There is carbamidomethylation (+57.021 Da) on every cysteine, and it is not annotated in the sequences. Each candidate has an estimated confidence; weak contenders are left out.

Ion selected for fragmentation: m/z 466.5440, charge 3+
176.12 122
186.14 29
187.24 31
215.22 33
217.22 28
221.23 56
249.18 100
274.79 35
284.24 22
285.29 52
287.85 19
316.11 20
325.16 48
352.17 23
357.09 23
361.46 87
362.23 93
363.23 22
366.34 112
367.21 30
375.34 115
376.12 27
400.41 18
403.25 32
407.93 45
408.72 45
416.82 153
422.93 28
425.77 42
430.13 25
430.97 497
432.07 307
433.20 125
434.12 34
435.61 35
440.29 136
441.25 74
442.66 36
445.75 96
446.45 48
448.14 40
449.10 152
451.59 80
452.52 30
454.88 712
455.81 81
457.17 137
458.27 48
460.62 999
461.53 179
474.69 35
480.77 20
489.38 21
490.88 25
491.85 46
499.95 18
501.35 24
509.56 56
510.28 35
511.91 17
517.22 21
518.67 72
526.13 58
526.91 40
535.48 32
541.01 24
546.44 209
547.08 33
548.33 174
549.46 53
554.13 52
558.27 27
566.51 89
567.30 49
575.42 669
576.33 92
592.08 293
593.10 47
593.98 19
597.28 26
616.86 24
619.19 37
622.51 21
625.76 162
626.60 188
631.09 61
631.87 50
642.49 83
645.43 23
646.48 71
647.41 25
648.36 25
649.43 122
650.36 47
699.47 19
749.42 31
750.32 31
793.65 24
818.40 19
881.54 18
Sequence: FTMHMTTDASQK (confident, 99%)
Modified residues: none; Precursor mass error: -1.0 ppm; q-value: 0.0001; Measured neutral mass: 1396.610 Da
Assignments:
mz,ion
362.23,y3
548.33,y5
649.43,y6
750.32,y7
881.54,y8
575.42,y10++
625.76,y11++
249.18,b2
517.22,b4
749.42,b6
375.34,b6++
425.77,b7++
626.60,b11++
566.51,y10-H2O++
366.34,b6-H2O++
416.82,b7-H2O++
460.62,prec-H2O+++
363.23,y3 iso1
549.46,y5 iso1
650.36,y6 iso1

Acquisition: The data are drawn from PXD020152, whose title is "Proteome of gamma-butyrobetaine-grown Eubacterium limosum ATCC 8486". The biological material was derived from Eubacterium limosum. Sample conditions: strain: ATCC 8486; genome: CP019962.1; material: cells; treatment: gamma-butyrobetaine as growth substrate; dose: 50 mM; medium: defined anaerobic low salt medium. Cleaved with trypsin. Spectra were acquired on Orbitrap Fusion. Low-resolution MS/MS; allow 0.5 m/z on fragment masses.